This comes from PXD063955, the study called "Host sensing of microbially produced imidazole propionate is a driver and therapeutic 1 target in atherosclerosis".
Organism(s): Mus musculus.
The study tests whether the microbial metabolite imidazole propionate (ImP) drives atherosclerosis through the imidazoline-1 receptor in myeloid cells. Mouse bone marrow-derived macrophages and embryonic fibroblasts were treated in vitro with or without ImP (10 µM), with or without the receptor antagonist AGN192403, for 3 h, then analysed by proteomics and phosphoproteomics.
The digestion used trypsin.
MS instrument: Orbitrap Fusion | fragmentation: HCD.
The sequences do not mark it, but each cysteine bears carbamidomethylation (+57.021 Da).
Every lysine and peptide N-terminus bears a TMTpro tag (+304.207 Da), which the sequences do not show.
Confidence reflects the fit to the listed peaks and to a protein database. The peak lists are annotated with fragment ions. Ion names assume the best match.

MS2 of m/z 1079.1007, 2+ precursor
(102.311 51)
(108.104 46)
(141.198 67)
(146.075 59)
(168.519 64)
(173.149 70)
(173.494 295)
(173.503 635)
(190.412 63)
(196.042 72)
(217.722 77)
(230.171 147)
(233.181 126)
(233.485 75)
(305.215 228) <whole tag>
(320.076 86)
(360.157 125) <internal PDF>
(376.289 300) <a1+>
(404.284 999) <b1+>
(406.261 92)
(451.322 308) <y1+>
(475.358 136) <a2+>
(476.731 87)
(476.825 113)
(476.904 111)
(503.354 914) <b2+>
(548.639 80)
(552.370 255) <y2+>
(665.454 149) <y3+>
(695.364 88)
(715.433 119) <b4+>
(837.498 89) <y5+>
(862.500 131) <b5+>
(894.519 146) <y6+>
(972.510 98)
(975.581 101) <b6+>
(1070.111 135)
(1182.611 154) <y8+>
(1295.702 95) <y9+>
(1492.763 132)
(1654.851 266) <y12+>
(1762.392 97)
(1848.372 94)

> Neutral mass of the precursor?
(m/z − 1.00728) × 2 = 2156.187 Da.

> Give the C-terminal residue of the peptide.
Lysine, K.

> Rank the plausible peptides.
VVPDFICQGGDITK 0.99

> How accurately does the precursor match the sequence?
Theory gives m/z 1079.0971; the error is then +3.3 ppm.

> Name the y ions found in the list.
y1, y2, y3, y5, y6, y8, y9 and y12.

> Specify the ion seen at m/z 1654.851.
Assignment for m/z 1654.851: y12+, i.e. the last 12 residues (PDFICQGGDITK), charge 1+.

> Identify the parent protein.
E3 SUMO-protein ligase RanBP2 (Ranbp2, Q9ERU9), residues 2945 to 2958.